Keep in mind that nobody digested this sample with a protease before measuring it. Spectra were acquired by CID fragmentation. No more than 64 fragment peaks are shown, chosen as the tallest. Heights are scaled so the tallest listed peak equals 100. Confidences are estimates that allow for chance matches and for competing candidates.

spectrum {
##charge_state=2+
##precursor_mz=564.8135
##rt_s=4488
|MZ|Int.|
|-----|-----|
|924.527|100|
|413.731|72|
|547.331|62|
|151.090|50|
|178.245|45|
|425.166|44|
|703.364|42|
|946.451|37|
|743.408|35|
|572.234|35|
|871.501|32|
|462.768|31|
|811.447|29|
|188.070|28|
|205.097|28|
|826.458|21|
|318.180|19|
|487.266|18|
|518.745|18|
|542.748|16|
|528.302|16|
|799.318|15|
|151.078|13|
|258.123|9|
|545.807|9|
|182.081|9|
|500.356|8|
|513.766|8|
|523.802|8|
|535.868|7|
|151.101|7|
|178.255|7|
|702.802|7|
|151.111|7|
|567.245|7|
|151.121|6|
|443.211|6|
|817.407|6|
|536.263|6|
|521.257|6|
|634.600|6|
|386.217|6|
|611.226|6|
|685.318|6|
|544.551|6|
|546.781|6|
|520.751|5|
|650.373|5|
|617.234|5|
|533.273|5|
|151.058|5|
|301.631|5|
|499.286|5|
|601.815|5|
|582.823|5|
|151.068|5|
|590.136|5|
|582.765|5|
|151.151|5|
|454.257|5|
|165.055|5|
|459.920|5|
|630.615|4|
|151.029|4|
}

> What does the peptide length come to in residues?
Residues: 9.

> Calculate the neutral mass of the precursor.
Applying (m/z − 1.00728) × 2 yields 1127.612 Da.

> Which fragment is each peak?
* 924.527 = b8
* 743.408 = y6
* 871.501 = y7
* 462.768 = b8²⁺
* 811.447 = b7
* 205.097 = y1
* 318.180 = y2
* 258.123 = b2
* 386.217 = b3
* 533.273 = y4
* 454.257 = b8-NH3²⁺

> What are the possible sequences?
1) WAKPLSQLW (99%)
Probably co-isolated: VVDEIFNEY (2+), giving y1 182.081, y3 425.166, b4 443.211, y4 572.234, y5 685.318, b6 703.364, b7 817.407, b8 946.451